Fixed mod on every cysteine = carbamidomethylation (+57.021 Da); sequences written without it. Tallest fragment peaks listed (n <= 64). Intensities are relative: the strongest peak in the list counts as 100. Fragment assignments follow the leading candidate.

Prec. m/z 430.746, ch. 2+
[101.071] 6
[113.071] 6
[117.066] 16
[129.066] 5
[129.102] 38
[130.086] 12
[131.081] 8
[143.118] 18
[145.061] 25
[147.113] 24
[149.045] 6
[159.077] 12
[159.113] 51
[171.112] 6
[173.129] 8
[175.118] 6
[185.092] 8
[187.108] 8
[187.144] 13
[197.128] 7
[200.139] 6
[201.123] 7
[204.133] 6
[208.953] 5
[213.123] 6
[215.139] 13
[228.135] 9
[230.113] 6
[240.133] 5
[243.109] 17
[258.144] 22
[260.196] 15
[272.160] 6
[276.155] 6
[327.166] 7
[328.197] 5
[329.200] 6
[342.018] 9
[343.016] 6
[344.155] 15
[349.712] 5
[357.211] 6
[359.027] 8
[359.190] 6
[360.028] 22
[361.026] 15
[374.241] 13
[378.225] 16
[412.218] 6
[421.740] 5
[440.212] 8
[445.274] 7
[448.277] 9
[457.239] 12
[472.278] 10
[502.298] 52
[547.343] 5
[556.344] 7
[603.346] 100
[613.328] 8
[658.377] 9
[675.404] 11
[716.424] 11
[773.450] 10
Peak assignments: 101.071 is internal GA-CO, 117.066 is a2, 129.066 is internal GA, 129.102 is y1-H2O, 130.086 is y1-NH3, 131.081 is internal TG-CO, 143.118 is internal GL-CO, 145.061 is b2, 147.113 is y1, 159.077 is internal TG, 171.112 is internal GL, 187.144 is internal LT-CO, 197.128 is internal LT-H2O, 200.139 is internal NI-CO, 215.139 is internal LT, 228.135 is internal NI, 230.113 is internal TGA, 240.133 is b3-H2O, 243.109 is internal GAN, 258.144 is b3, 260.196 is y2, 272.160 is internal GLT, 344.155 is internal TGAN, 349.712 is y7-H2O++, 357.211 is y3-NH3, 359.190 is b4, 374.241 is y3, 378.225 is y8-H2O++, 421.740 is precursor-H2O++, 445.274 is y4, 502.298 is y5, 603.346 is y6, 716.424 is y7, 773.450 is y8
Match: SGLTGANIK
Reliability: uncertain, 50%
Competing matches: SGLTGANLK - uncertain, 50%
The I/L forms fit the peaks equally well.

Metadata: The sample was sourced from Homo sapiens. The digesting enzyme was trypsin. MS instrument: Q Exactive | fragmentation: HCD.